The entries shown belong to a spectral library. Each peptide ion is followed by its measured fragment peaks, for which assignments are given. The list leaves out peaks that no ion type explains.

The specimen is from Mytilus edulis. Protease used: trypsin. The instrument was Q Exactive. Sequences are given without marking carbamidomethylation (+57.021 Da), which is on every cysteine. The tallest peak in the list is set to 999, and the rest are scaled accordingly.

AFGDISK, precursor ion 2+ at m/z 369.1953
84.0811 147 K-NH3 immonium
86.0967 999 L/I immonium
88.0394 20 D immonium
101.1075 17 K immonium
120.0807 620 F immonium
129.1021 195 y1-H2O
130.0861 97 y1-NH3
147.1125 189 y1
191.1175 203 a2
201.1228 21 int(IS)
216.1338 55 y2-H2O
219.1122 17 b2
234.1443 270 y2
286.1396 20 int(GDI)
320.1235 26 int(FGD)
329.2164 12 y3-H2O
347.2283 69 y3
462.2556 15 y4
519.2761 120 y5
666.3431 30 y6
Assignment confidence: 0.99

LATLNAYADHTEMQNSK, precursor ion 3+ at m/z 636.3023
136.0754 368 Y immonium
147.1121 169 y1
157.1330 799 a2
158.0917 189 int(NA-CO)
173.0914 148 int(AT)
185.1278 834 b2
186.0863 230 int(NA)
187.1434 999 int(TL-CO)
197.1279 80 int(TL-H2O)
200.1385 154 int(LN-CO)
215.1386 242 int(TL)
228.1336 321 int(LN)
234.1444 409 y2
235.1063 86 int(AY)
268.1645 441 b3-H2O
286.1752 346 b3
299.1703 153 int(LNA)
329.1808 220 int(TLN)
348.1875 335 y3
349.1500 282 int(NAY)
400.2172 224 int(ATLN)
459.2160 191 y4-NH3
476.2422 178 y4
487.7193 230 y8 2+
580.7535 179 y10 2+
607.2850 360 y5
662.2831 503 y11 2+
697.8012 394 y12 2+
736.3257 457 y6
746.3104 325 y13-NH3 2+
754.8234 632 y13 2+
811.3633 228 y14 2+
820.3477 143 y7-NH3
837.3739 778 y7
861.8926 238 y15 2+
956.4185 170 y8-H2O
974.4260 612 y8
1071.4421 82 y9-H2O
1072.4344 178 y9-NH3
1089.4568 533 y9
1142.4747 156 y10-H2O
1143.4666 215 y10-NH3
1160.4951 782 y10
1323.5613 515 y11
1394.5918 196 y12
Assignment confidence: 0.99